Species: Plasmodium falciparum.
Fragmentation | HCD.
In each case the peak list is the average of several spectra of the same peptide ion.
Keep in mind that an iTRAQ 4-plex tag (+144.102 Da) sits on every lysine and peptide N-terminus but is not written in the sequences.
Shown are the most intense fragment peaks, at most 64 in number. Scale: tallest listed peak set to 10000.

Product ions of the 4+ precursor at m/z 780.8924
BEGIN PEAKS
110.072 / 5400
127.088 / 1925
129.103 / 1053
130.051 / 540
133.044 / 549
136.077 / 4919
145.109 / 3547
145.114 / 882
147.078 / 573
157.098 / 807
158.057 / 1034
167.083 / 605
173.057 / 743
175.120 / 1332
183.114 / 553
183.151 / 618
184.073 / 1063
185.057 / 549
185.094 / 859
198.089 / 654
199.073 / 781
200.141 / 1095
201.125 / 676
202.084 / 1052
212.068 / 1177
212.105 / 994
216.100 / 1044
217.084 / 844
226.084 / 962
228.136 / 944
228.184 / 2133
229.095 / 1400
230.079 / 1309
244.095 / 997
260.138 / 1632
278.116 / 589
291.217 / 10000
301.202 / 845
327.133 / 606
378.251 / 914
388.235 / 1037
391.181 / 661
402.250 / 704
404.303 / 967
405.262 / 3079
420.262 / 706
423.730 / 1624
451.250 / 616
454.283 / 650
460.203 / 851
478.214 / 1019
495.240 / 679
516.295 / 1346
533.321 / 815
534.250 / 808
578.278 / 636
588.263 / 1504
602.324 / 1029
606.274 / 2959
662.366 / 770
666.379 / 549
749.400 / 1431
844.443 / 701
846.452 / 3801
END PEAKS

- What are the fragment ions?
    145.109 tag ion
  260.138 b1
  291.217 y1
  388.235 y2-NH3
  391.181 b2
  405.262 y2
  423.730 y6 2+
  460.203 b3-H2O
  478.214 b3
  516.295 y3-NH3
  533.321 y3
  578.278 a4
  588.263 b4-H2O
  602.324 b8 2+
  606.274 b4
  662.366 y4
  749.400 y5
  844.443 b12 2+
  846.452 y6

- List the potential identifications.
  DMSQPLDKINEQSEGSNLPSEQNK (99%)